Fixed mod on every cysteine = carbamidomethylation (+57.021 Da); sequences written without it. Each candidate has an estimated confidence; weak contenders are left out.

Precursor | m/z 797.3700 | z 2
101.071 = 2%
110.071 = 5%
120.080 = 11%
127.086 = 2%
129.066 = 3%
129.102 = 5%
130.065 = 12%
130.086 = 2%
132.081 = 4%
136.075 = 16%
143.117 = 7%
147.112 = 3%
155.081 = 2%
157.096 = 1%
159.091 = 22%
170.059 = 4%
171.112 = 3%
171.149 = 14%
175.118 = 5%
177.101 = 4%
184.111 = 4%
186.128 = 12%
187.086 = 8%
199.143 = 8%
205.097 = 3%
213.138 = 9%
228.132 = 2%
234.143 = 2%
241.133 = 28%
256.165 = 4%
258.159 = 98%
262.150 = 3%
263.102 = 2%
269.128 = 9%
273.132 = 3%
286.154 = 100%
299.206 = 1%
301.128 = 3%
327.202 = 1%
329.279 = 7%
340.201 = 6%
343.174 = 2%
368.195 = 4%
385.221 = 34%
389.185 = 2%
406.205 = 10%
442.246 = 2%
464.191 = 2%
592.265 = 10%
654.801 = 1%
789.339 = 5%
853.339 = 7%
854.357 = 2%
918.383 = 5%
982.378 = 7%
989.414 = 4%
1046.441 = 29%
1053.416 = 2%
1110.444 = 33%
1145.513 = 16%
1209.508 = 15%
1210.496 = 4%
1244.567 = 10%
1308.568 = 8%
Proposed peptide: WVVVGAENM[+15.9949]GEGSSR (prob. 99%)
Monoisotopic mass: 1592.7253 Da | Measured neutral mass: 1592.725 Da
Ion assignments: 286.154: b2+, 258.159: a2+, 385.221: b3+, 1110.444: y11+, 1046.441: y11-CH4SO+, 159.091: Imm-W, 1145.513: y12-CH4SO+, 1209.508: y12+, 171.149: VV-CO internal, 406.205: y4+, 592.265: y6+, 1308.568: y13+, 199.143: VV internal, 853.339: y8+, 982.378: y9+, 789.339: y8-CH4SO+, 129.102: VG-CO internal, 918.383: y9-CH4SO+, 175.118: y1+, 256.165: VVG internal, 262.150: y2+, 129.066: GA internal, 1053.416: y10+, 228.132: VGA internal, 101.071: GA-CO internal, 157.096: VG internal, 327.202: VVGA internal, 654.801: y13++

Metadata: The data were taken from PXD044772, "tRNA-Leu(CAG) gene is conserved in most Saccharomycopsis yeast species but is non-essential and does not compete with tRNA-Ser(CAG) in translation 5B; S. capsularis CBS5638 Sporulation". Sample origin: Saccharomycopsis capsularis. Sample conditions: strain: CBS5638; material: cells; treatment: sporulation; time: 24 days; medium: YM agar. Digestion of the proteins employed trypsin. Tandem mass spectra were obtained on Q Exactive. Fragments with a clear isotope pattern were recalculated as singly charged ions.